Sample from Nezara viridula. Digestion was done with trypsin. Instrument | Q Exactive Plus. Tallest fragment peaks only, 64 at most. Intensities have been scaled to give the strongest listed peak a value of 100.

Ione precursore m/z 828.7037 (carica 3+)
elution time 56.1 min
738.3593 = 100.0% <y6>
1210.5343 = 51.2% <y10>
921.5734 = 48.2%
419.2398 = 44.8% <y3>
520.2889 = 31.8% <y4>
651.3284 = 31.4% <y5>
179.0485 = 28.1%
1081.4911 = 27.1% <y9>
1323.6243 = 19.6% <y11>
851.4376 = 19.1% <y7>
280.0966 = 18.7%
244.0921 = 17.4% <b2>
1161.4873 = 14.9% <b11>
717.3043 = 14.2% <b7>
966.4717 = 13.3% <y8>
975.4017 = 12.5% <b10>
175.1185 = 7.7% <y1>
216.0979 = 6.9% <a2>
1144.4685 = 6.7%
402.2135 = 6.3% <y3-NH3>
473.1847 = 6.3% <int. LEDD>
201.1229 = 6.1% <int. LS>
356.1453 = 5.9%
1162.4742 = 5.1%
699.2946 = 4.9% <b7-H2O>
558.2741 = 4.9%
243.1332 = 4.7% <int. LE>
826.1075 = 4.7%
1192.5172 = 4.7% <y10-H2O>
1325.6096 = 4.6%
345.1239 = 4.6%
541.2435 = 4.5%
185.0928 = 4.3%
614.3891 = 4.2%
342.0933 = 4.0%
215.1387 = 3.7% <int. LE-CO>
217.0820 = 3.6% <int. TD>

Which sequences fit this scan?
NETDSGLSGNWLEDDISMTPFR (very high, 99%)

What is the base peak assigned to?
The ion y6 gives the peak at m/z 738.3593; it corresponds to the last 6 residues (SMTPFR), charge 1+.

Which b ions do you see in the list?
b2, b7, b10 and b11.

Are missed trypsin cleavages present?
There are none.